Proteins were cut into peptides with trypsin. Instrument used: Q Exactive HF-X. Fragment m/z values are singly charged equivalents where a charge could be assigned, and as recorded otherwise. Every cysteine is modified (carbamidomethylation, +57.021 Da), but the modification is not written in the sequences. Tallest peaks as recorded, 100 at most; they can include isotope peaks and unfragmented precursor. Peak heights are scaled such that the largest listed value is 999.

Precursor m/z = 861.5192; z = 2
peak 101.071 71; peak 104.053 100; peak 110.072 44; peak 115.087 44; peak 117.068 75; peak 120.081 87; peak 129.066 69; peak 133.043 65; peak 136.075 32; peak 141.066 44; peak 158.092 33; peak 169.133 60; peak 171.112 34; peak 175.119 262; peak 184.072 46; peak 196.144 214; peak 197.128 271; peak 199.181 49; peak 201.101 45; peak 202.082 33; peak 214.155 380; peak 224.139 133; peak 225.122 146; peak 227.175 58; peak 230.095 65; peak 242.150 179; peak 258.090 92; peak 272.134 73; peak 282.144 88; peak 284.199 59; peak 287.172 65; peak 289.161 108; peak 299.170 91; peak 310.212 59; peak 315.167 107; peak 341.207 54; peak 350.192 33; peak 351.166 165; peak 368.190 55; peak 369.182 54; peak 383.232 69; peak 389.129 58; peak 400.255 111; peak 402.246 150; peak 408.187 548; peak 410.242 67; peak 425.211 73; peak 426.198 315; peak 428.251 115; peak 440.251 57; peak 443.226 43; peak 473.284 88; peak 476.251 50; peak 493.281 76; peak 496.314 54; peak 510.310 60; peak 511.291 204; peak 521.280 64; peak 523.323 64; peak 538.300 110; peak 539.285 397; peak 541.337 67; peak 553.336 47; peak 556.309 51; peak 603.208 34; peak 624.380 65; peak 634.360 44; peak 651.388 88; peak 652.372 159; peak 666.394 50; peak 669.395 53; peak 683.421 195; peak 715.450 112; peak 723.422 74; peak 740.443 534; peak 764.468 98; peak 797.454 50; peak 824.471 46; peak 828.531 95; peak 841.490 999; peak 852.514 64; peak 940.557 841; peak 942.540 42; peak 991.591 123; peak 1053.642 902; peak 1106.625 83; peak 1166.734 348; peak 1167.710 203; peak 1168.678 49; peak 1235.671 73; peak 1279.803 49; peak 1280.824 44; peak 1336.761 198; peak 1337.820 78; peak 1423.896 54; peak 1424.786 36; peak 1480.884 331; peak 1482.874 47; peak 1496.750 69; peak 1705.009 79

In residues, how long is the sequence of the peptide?
A total of 17 residues.

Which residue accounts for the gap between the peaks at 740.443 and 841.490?
The interval measures 101.047 and matches threonine (T), residue mass 101.048.

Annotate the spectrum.
y1 175.119, y2 289.161, y3 402.246, y4 473.284, y6 683.421, y7 740.443, y8 841.490, y9 940.557, y10 1053.642, y11 1166.734, y12 1279.803, y15 1480.884, b2 242.150, b3 299.170, b5 443.226, b6 556.309, b7 669.395, y1-NH3 158.092, y2-NH3 272.134, y6-NH3 666.394, y8-NH3 824.471, b2-H2O 224.139, b2-NH3 225.122, b3-NH3 282.144, b4-H2O 368.190, b5-H2O 425.211, b5-NH3 426.198, b6-H2O 538.300, b6-NH3 539.285, b7-H2O 651.388, b7-NH3 652.372, b8-H2O 764.468, a1 101.071, a2 214.155, parent-H2O 2+ 852.514, int. LG 171.112, int. GSG-H2O 184.072, int. LL-CO 199.181, int. GSG 202.082, int. LL 227.175, int. GLL 284.199, int. LGSG 315.167

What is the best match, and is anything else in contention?
QLGSGLLLVTGPLALNR
Certainty: 99%
Runners-up: nothing close

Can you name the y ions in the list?
y1, y2, y3, y4, y6, y7, y8, y9, y10, y11, y12 and y15.

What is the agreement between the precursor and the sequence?
m/z (calc) = 861.5173; error = +2.3 ppm.